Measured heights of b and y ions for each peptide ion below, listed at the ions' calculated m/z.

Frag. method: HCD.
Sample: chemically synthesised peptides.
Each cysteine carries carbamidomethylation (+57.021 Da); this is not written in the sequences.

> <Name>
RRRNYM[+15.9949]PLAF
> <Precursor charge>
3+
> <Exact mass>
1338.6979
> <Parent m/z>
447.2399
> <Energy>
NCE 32
m/e	relative abundance	assignment
166.086	100	y1
235.159	2	b3++
237.123	22	y2
292.180	2	b4++
373.712	4	b5++
447.230	38	b6++
495.756	10	b7++
552.298	45	b8++
587.817	36	b9++

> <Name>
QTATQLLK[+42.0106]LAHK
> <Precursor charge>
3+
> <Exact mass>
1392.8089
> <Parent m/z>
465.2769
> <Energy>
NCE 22
m/e	relative abundance	assignment
147.113	11	y1
230.114	9	b2
284.172	5	y2
319.703	7	y5++
355.209	8	y3
376.245	16	y6++
432.787	32	y7++
463.769	2	b8++
468.293	16	y4
496.816	50	y8++
530.257	3	b5
547.340	85	y9++
582.859	100	y10++
624.359	8	b11++
633.382	24	y11++
638.398	35	y5
643.341	6	b6
751.482	22	y6
864.567	9	y7

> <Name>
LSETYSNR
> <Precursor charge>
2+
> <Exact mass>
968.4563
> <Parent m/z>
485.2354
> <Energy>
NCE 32
m/e	relative abundance	assignment
175.119	9	y1
201.123	29	b2
270.132	4	y4++
289.162	6	y2
320.656	1	y5++
330.166	1	b3
376.194	32	y3
431.214	2	b4
539.257	45	y4
640.305	78	y5
769.348	82	y6
856.380	100	y7

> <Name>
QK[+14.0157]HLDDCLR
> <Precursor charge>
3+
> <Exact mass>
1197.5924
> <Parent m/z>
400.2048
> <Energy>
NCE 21
m/e	relative abundance	assignment
175.119	10	y1
204.621	16	b3++
224.620	2	y3++
261.163	13	b4++
271.176	15	b2
282.134	3	y4++
288.203	15	y2
318.677	59	b5++
376.190	19	b6++
396.189	52	y6++
408.235	74	b3
448.234	41	y3
456.206	6	b7++
464.719	20	y7++
512.748	3	b8++
535.774	20	y8++
563.261	85	y4
678.288	100	y5
791.372	12	y6

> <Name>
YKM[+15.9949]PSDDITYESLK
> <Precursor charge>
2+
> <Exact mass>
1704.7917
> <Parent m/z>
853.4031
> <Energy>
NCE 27
m/e	relative abundance	assignment
147.113	3	y1
260.197	3	y2
292.166	57	b2
347.229	6	y3
439.201	37	b3
476.271	3	y4
639.335	3	y5
707.824	31	y12++
740.383	9	y6
771.871	9	y13++
968.494	6	y8
1170.552	6	y10
1267.605	100	y11
1414.641	23	y12

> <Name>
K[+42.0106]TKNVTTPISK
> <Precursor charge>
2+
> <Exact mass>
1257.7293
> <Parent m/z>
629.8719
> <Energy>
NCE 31
m/e	relative abundance	assignment
147.113	24	y1
234.145	100	y2
272.160	26	b2
347.229	8	y3
400.255	8	b3
408.235	5	b7++
444.282	94	y4
456.761	7	b8++
494.295	24	y9++
514.298	12	b4
544.819	10	y10++
545.329	19	y5
556.819	5	b10++
613.367	23	b5
646.377	30	y6
714.414	10	b6
745.445	18	y7
815.462	53	b7
859.488	34	y8
912.515	2	b8
987.583	33	y9
1025.599	23	b9
1088.631	16	y10
1112.631	8	b10

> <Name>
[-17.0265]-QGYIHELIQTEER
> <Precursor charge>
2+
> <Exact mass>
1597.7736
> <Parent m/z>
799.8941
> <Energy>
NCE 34
m/e	relative abundance	assignment
175.119	24	y1
304.162	33	y2
332.124	4	b3
433.204	5	y3
534.252	15	y4
577.794	57	y9++
582.267	50	b5
634.336	4	y10++
662.310	35	y5
711.310	49	b6
775.394	47	y6
824.394	30	b7
888.479	77	y7
937.478	13	b8
1017.521	100	y8
1065.536	4	b9
1154.580	53	y9
1295.627	2	b11

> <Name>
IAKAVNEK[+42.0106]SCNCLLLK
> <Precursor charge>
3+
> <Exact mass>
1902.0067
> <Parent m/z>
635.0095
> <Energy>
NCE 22
m/e	relative abundance	assignment
147.113	34	y1
185.128	13	b2
260.197	32	y2
313.223	3	b3
373.281	16	y3
384.261	3	b4
448.764	36	b8++
460.738	17	y7++
483.329	20	b5
492.280	16	b9++
504.254	24	y8++
572.295	3	b10++
589.307	26	y9++
597.372	9	b6
646.396	12	y5
653.828	9	y10++
709.332	12	b12++
710.850	28	y11++
726.414	14	b7
760.439	28	y6
765.874	20	b13++
795.903	5	y13++
822.416	39	b14++
859.950	46	y14++
878.958	18	b15++
895.469	34	y15++
896.520	13	b8
920.469	41	y7
983.552	5	b9
1007.501	100	y8
1177.607	4	y9

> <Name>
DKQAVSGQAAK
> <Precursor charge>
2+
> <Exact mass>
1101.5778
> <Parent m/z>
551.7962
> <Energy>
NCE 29
m/e	relative abundance	assignment
147.113	9	y1
218.150	6	y2
244.129	48	b2
372.188	29	b3
443.225	20	b4
474.267	21	y5
494.283	12	y10++
542.293	9	b5
561.299	55	y6
629.325	26	b6
660.367	42	y7
731.405	100	y8
859.463	72	y9

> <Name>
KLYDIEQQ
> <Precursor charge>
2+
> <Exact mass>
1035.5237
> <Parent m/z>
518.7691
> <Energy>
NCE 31
m/e	relative abundance	assignment
147.076	100	y1
242.186	11	b2
275.135	15	y2
381.705	14	b6++
405.250	26	b3
520.277	39	b4
633.361	56	b5
762.403	41	b6
890.462	20	b7

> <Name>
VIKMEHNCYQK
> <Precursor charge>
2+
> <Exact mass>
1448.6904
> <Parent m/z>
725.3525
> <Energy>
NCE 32
m/e	relative abundance	assignment
147.113	22	y1
213.160	24	b2
275.171	14	y2
341.255	5	b3
438.235	6	y3
472.295	16	b4
506.739	5	b8++
555.229	13	y8++
598.265	16	y4
601.338	6	b5
619.276	100	y9++
652.300	9	b10++
675.818	24	y10++
712.308	32	y5
738.397	10	b6
849.367	37	y6
852.440	5	b7
978.410	45	y7
1012.470	8	b8
1109.450	81	y8
1175.534	11	b9
1237.545	44	y9
1303.592	9	b10
1350.629	4	y10

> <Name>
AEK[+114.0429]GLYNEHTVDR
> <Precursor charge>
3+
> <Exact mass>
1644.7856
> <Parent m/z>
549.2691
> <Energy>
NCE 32
m/e	relative abundance	assignment
175.119	24	y1
201.087	20	b2
290.146	7	y2
314.164	14	y5++
378.685	4	y6++
389.214	15	y3
435.707	16	y7++
443.225	29	b3
490.262	53	y4
500.246	3	b4
517.239	49	y8++
573.781	16	y9++
578.773	1	b9++
602.291	100	y10++
613.330	3	b5
627.321	39	y5
723.360	34	y11++
756.363	17	y6
776.394	3	b6
870.406	27	y7
1019.479	2	b8
1033.470	17	y8
1146.554	4	y9
1203.575	7	y10

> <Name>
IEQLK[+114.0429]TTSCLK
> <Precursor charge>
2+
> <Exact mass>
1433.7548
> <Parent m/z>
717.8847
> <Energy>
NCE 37
m/e	relative abundance	assignment
147.113	20	y1
243.134	34	b2
260.197	17	y2
371.193	41	b3
420.228	21	y3
476.250	6	y7++
484.277	9	b4
507.260	35	y4
508.275	4	b8++
532.792	3	y8++
608.307	41	y5
661.343	2	y10++
709.355	100	y6
726.414	1	b5
951.493	52	y7
1064.577	30	y8
1192.635	10	y9
1321.678	4	y10

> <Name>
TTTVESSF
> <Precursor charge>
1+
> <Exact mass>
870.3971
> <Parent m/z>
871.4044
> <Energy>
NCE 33
m/e	relative abundance	assignment
166.086	57	y1
203.103	86	b2
253.118	100	y2
304.150	86	b3
340.150	33	y3
403.219	81	b4
469.193	19	y4
532.261	38	b5